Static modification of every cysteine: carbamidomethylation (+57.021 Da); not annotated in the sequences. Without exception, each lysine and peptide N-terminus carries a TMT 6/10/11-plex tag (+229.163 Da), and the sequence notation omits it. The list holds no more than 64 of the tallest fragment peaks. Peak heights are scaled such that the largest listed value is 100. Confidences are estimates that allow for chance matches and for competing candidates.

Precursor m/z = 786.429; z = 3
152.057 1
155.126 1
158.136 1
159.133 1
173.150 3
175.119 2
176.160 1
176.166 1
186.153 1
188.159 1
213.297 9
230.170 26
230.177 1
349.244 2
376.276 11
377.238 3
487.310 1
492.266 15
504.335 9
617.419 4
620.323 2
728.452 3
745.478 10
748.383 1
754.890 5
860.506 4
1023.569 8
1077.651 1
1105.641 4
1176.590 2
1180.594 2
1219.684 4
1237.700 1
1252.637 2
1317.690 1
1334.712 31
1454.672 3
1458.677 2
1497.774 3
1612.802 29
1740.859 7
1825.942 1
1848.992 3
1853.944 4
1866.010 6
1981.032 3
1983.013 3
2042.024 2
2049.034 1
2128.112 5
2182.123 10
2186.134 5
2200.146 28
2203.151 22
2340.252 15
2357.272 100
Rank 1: FDQQKNDYDQLQK
Conf.: very strong
Modifications: only the fixed ones | Formula: C96[13C]12H168N23[15N]3O32 | Explained intensity: 69% | Bonds covered: 12 of 12 | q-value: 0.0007 | Source protein: Desmoplakin (DSP, P15924) | Protein positions: 1132-1144 | Order taken from the database: none
Annotation: y1 = 376.28; y2 = 504.34; y3 = 617.42; y4 = 745.48; y5 = 860.51; y6 = 1023.57; y8 = 1252.64; y11 = 1866.01; y12 = 1981.03; b1 = 377.24; b2 = 492.27; b3 = 620.32; b4 = 748.38; b5 = 1105.64; b6 = 1219.68; b7 = 1334.71; b8 = 1497.77; b9 = 1612.80; b10 = 1740.86; b11 = 1853.94; y2-NH3 = 487.31; y4-NH3 = 728.45; y11-NH3 = 1848.99; b7-NH3 = 1317.69; a1 = 349.24; a5 = 1077.65; a11 = 1825.94; precursor = 2357.27; whole tag = 230.17

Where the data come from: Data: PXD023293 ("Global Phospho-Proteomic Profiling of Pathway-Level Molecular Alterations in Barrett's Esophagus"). Sample origin: Homo sapiens. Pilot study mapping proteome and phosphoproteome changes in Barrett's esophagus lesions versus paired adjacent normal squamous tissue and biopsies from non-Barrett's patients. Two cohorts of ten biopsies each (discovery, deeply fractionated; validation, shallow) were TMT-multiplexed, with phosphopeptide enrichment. Sample conditions: material: esophageal biopsy; multiplexed: Barrett's esophagus, paired adjacent normal and non-Barrett's control biopsies. The proteins had been digested by trypsin. Instrument: Q Exactive HF-X. The peak lists were processed by MaxQuant, which moves fragments of known charge to their 1+ m/z.